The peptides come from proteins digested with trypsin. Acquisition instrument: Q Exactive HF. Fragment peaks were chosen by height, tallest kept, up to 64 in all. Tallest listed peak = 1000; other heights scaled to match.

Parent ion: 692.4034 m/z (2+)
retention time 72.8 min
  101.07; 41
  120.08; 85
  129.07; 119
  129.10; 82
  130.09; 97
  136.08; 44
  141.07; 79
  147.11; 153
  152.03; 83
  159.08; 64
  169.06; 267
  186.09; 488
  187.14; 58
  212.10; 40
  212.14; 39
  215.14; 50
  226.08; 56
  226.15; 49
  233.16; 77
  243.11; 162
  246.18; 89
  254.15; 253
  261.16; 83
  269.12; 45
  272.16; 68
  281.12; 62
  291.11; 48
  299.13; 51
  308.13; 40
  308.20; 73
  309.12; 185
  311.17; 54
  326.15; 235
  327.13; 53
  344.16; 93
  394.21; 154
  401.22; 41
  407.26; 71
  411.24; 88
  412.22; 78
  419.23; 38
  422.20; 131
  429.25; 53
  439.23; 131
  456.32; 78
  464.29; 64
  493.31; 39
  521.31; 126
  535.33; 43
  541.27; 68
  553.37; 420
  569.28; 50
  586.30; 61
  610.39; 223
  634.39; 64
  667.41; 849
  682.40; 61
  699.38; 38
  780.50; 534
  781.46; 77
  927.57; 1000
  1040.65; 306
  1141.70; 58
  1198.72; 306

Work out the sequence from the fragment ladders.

The precursor m/z of 692.4034 at charge 2+ translates to a neutral mass of 1382.792 Da.

y ions: C-terminus first, starting mass water plus a proton (19.018):
y1 147.11: +128.09 = K
y2 246.18: +99.07 = V
y4 456.32: +210.14 = possibly L/I + P (order not shown)
y5 553.37: +97.05 = P
y6 610.39: +57.02 = G
y7 667.41: +57.02 = G
y8 780.50: +113.09 = L/I
y9 927.57: +147.07 = F
y10 1040.65: +113.08 = L/I
y11 1141.70: +101.05 = T
y12 1198.72: +57.02 = G
Difference between MH+ and the last y ion: 185.08 = possibly A + N, or G + Q (order not shown)

Reading the b ions from the N-terminus, with a proton (1.007) as the start:
b2 186.09: +185.08 = possibly A + N, or G + Q (order not shown)
b3 243.11: +57.02 = G
b4 344.16: +101.05 = T

The steps fix [185.08 Da]GTLFLGGP[210.14 Da]VK, where a mass stands for residues that they leave open. Read L as L or I.

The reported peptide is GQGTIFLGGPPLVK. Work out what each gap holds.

Gap 185.08 -> GQ (185.080)
Gap 210.14 -> PL (210.137)
The peptide's calculated mass is 1382.792 Da.

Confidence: 0.99
Assignments: 927.57 (y9), 667.41 (y7), 780.50 (y8), 186.09 (b2), 553.37 (y5), 1040.65 (y10), 1198.72 (y12), 169.06 (b2-17), 254.15 (int(GTI-18)), 326.15 (b4-18), 610.39 (y6), 243.11 (b3), 147.11 (y1), 439.23 (b5-18), 130.09 (y1-17), 344.16 (b4), 246.18 (y2), 120.08 (imm F), 261.16 (int(IF)), 129.10 (y1-18), 141.07 (int(GT-18)), 456.32 (y4), 233.16 (int(IF-28)), 308.20 (int(PPL)), 407.26 (int(PPLV)), 272.16 (int(GTI)), 464.29 (y9^2), 159.08 (int(GT)), 586.30 (b6-18), 1141.70 (y11), 187.14 (int(TI-28)), 226.08 (b3-17), 327.13 (b4-17), 215.14 (int(TI)), 101.07 (imm Q), 212.10 (int(GGP)), 699.38 (b7-18), 419.23 (int(GTIF))